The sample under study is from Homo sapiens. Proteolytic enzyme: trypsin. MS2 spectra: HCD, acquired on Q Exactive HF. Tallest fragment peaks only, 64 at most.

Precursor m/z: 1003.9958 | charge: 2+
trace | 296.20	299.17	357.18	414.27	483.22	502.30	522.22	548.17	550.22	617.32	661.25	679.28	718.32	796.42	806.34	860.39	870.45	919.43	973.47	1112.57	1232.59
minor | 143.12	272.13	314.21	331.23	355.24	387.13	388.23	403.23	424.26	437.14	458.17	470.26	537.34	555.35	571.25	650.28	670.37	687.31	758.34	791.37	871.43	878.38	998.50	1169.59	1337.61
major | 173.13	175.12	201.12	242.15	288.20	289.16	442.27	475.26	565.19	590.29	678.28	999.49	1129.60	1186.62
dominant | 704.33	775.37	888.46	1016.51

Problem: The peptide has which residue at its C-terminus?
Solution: R, arginine.

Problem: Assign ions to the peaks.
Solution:
175.12 y1
289.16 y2
388.23 y3
475.26 y4
590.29 y5
704.33 y6
775.37 y7
888.46 y8
1016.51 y9
1129.60 y10
1186.62 y11
1337.61 y12
201.12 b2
314.21 b3
442.27 b4
555.35 b5
670.37 b6
272.13 y2-NH3
687.31 y6-NH3
758.34 y7-NH3
870.45 y8-H2O
871.43 y8-NH3
998.50 y9-H2O
999.49 y9-NH3
1112.57 y10-NH3
1169.59 y11-NH3
718.32 y13-NH3++
296.20 b3-H2O
424.26 b4-H2O
537.34 b5-H2O
860.39 b8-H2O
973.47 b9-H2O
173.13 a2
414.27 a4
242.15 int(LQ)
299.17 int(GLQ)
355.24 int(LQI)
357.18 int(QID)
437.14 int(IDC[+47.9847]G)
470.26 int(LQID)

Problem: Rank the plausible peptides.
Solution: TVLQIDC[+47.9847]GLQLANDSVNR (0.90)

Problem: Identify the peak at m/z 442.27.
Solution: m/z 442.27: b4, the first 4 residues (TVLQ), charge 1+.

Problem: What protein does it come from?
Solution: Sperm-associated antigen 1 (SPAG1, Q07617), residues 546 to 563.

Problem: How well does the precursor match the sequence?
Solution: Error in ppm: +1.6 (calculated m/z 1003.9942).

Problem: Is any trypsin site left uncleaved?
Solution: No, none.